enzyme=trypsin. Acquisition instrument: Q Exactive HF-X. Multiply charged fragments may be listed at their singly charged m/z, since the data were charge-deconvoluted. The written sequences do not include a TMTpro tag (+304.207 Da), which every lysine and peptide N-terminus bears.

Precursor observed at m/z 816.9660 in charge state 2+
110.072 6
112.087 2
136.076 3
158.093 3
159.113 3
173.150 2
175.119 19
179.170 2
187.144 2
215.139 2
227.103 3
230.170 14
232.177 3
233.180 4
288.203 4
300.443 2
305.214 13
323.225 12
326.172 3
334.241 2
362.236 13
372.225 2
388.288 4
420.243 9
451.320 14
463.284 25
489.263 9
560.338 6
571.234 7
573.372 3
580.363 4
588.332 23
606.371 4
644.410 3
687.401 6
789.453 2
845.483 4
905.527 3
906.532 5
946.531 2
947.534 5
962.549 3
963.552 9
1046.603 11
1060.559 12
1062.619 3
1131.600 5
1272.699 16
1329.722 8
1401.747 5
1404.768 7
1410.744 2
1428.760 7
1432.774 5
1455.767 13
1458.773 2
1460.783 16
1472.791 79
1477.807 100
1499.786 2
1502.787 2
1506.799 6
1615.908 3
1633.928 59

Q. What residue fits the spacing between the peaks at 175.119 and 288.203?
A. The gap comes to 113.084. The residue that fits is leucine or isoleucine (L/I), residue mass 113.084.

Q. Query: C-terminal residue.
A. Arginine [R].

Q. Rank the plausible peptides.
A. GPEVTSNAALTLR
P(correct): 99%
Competing matches: nothing close

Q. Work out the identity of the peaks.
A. b3 at 588.332, y1 at 175.119, b1 at 362.236, tag ion at 305.214, b8 at 1060.559, b4 at 687.401, a3 at 560.338, b9 at 1131.600, y8 at 845.483, y2 at 288.203, y1-NH3 at 158.093, y6 at 644.410, y5 at 573.372, y3-NH3 at 372.225, y9 at 946.531, a1 at 334.241, imm. R-NH3 at 112.087

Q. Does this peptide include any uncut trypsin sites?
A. No, none.

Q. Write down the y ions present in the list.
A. y1, y2, y5, y6, y8 and y9.

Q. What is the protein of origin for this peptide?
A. A disintegrin and metalloproteinase with thrombospondin motifs 1 (ADAMTS1, Q9UHI8), residues 318 to 330.

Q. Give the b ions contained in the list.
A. b1, b3, b4, b8 and b9.